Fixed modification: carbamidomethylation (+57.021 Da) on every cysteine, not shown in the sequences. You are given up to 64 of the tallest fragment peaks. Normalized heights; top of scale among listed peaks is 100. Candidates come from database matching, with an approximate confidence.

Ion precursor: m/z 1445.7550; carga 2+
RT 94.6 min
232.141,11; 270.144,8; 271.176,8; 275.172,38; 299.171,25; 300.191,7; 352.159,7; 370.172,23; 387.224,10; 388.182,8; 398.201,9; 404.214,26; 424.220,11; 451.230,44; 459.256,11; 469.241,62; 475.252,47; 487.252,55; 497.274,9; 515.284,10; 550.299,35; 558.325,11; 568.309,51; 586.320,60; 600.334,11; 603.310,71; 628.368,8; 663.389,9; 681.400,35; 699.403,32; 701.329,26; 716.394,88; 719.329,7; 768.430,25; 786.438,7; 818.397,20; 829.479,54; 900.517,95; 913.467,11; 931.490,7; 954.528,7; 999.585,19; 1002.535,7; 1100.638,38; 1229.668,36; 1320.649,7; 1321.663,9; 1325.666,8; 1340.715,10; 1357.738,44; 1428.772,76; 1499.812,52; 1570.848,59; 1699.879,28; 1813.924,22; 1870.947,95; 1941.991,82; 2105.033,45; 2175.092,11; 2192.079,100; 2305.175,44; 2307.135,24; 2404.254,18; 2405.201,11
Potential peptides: {"AGASTVVISYAGNEAAAQETVALLQAEGAK": "90%"}
Formula: C124H204N34O45; Mass error: +8.1 ppm; Explained intensity: 84%; Backbone bonds with an ion: 23 of 29; Organism: Myxococcus xanthus; Order not shown by the fragments: A1-T5, G28-K30
Peak assignments: 275.172 = y3, 300.191 = int TVV, 370.172 = b5-H2O, 387.224 = int STVV, 388.182 = b5, 404.214 = y4, 459.256 = a6, 469.241 = b6-H2O, 475.252 = y5, 487.252 = b6, 558.325 = a7, 568.309 = b7-H2O, 586.320 = b7, 603.310 = y6, 681.400 = b8-H2O, 699.403 = b8, 716.394 = y7, 768.430 = b9-H2O, 786.438 = b9, 829.479 = y8, 900.517 = y9, 931.490 = b10-H2O, 999.585 = y10, 1002.535 = b11-H2O, 1100.638 = y11, 1229.668 = y12, 1320.649 = b14, 1321.663 = b14 M+1, 1340.715 = y13-NH3, 1357.738 = y13, 1428.772 = y14, 1499.812 = y15, 1570.848 = y16, 1699.879 = y17, 1813.924 = y18, 1870.947 = y19, 1941.991 = y20, 2105.033 = y21, 2175.092 = b23, 2192.079 = y22, 2305.175 = y23, 2404.254 = y24

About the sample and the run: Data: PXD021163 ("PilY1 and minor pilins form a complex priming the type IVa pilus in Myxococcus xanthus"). The specimen is from Myxococcus xanthus DK 1622. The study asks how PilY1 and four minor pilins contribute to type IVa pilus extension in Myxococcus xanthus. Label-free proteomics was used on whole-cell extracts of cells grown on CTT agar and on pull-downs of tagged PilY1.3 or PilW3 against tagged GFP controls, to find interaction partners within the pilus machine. Sample details: strain: DK1622 derivative. Digestion enzyme: trypsin. Source instrument: Q Exactive.